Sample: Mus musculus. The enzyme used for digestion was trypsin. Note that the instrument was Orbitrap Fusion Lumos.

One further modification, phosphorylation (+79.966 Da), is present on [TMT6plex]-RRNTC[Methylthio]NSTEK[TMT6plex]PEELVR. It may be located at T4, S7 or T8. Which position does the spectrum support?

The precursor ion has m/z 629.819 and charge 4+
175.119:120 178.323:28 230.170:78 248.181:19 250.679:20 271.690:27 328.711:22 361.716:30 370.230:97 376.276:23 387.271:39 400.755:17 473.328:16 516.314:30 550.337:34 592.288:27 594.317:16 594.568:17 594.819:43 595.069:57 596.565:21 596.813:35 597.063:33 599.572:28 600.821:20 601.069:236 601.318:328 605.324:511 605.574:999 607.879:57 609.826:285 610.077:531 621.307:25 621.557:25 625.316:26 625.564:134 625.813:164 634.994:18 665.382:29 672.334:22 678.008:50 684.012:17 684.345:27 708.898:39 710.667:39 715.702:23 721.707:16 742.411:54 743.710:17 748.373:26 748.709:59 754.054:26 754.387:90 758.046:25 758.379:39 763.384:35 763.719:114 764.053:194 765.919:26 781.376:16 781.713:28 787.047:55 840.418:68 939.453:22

[TMT6plex]-RRNT[Phospho]C[Methylthio]NSTEK[TMT6plex]PEELVR, modified at T4. Looking at y10++ at 708.898, y11++ at 765.919 and y12++ at 840.418, the match is with T4, not with S7. The assignment to T4 agrees with y9++ at 665.382, y10++ at 708.898 and y12++ at 840.418, while the assignment to T8 does not.

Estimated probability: 99%
Fragment assignments: y1 (175.119) | cleaved tag (230.170) | b2++ (271.690) | b3++ (328.711) | b4-H3PO4++ (370.230) | y3 (387.271) | y4 (516.314) | y7++ (550.337) | b10+++ (592.288) | parent-H3PO4++++ (605.324) | parent-H3PO4++++ isotope (605.574) | parent-H2O++++ (625.316) | parent-NH3++++ (625.564) | parent-NH3++++ isotope (625.813) | y9++ (665.382) | y10++ (708.898) | b13+++ (710.667) | y6 (742.411) | y11++ (765.919) | y12++ (840.418)